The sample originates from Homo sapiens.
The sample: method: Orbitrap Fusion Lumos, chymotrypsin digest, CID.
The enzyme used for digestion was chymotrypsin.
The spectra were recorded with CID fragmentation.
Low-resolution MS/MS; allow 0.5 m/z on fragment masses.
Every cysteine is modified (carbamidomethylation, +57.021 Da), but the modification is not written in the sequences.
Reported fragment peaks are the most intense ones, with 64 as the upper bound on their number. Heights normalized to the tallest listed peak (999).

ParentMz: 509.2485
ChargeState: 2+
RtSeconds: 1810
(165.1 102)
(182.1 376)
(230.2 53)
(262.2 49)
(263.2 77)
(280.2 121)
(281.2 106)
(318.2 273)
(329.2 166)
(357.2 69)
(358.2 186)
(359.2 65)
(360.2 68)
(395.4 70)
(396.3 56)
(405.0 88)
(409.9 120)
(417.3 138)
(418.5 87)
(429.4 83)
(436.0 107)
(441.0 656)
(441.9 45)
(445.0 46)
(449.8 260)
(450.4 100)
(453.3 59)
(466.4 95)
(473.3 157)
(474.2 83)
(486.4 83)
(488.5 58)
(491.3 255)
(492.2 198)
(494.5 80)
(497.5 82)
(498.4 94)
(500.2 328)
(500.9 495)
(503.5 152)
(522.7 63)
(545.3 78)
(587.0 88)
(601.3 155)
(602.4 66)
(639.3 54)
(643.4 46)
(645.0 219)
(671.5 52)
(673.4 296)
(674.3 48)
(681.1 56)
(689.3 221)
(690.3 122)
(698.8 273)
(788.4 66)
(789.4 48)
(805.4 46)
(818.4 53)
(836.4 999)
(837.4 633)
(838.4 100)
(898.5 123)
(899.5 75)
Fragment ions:
836.4 → b8
837.4 → b8 iso1
182.1 → y1
500.2 → precursor-H2O(2+)
689.3 → b7 or y6
329.2 → y2 or b3
473.3 → b5
545.3 → y4
788.4 → y7
818.4 → b8-H2O
230.2 → b2
ID: KTVGSDTFY (confidence 98%)
Molecular formula: C46H68N10O16
Theoretical neutral mass: 1016.4815 Da
Mass error: +1.0 ppm
Cleavages seen: 3 of 8
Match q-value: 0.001
Neutral mass: 1016.482 Da
Peptide ends: one end was not made by the enzyme
Order not fixed by the main ion series: K1-T2, V3-S5, D6-F8